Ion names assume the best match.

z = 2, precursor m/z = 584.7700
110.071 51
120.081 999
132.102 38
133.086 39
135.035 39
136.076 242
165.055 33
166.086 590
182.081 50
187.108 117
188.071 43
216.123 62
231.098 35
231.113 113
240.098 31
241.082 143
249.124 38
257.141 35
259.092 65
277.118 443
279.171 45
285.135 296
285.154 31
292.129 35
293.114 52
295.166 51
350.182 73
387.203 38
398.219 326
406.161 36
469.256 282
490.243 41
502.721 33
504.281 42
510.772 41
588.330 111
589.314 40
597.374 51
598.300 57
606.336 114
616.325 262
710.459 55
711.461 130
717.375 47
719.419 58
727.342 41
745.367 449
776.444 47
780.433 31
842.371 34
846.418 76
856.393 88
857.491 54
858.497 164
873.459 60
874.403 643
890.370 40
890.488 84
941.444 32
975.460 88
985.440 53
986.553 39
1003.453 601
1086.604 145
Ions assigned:
166.086,y1
285.135,b2
398.219,b3
469.256,b4
616.325,b5
745.367,b6
874.403,b7
1003.453,b8
277.118,y2-H2O
406.161,y3-H2O
856.393,b7-H2O
985.440,b8-H2O
257.141,a2
588.330,a5
717.375,a6
846.418,a7
975.460,a8
231.098,internal EE-CO
241.082,internal EE-H2O
259.092,internal EE
110.071,imm. H
120.081,imm. F
Proposed sequence: FHLAFEEEF - 99%
Mass error: +1.5 ppm
Backbone bonds with an ion: 7 of 8
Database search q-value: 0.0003
From protein: Eukaryotic translation initiation factor 3 subunit I (EIF3I, Q13347)
Precursor neutral mass: 1167.525 Da
Order taken from the database: F1-H2

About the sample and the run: Species: Homo sapiens. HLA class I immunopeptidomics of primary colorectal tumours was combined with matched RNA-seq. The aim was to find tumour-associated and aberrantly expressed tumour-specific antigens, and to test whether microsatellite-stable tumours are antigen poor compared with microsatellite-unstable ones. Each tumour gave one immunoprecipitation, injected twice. Conditions of this sample: material: primary tumor tissue (colon); clinical group: colorectal adenocarcinoma; extract: HLA class I peptides (W6/32 immunoprecipitation). The peptides were analyzed without enzymatic digestion. Which instrument? Orbitrap Ascend.